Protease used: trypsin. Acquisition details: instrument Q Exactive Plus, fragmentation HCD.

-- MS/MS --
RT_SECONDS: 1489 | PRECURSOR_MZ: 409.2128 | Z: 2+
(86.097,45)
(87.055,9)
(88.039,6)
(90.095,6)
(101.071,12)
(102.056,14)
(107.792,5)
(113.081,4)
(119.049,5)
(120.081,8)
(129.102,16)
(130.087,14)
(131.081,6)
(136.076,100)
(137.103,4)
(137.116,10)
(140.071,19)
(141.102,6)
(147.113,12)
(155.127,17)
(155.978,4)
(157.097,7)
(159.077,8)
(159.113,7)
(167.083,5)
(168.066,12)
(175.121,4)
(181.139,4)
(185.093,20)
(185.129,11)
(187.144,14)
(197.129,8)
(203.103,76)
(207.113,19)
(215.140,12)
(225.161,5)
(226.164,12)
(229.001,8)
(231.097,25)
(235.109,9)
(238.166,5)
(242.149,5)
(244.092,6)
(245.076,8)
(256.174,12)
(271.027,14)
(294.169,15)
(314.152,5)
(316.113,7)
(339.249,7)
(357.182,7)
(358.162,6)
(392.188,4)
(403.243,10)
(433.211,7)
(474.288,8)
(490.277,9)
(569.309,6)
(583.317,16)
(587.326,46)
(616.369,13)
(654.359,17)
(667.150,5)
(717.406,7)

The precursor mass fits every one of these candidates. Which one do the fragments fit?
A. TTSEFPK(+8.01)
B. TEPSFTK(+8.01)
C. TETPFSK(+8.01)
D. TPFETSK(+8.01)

It is B, TEPSFTK(+8.01). Tally of matched b and y ions: 2 for A, 7 for B, 4 for C and 1 for D.

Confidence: 0.99
Labelled peaks: 155.127 is y1; 256.174 is y2; 403.243 is y3; 490.277 is y4; 587.326 is y5; 294.169 is y5++; 231.097 is b2; 137.116 is y1-H2O; 238.166 is y2-H2O; 569.309 is y5-H2O; 203.103 is a2; 433.211 is int(PSFT); 102.056 is E immonium; 120.081 is F immonium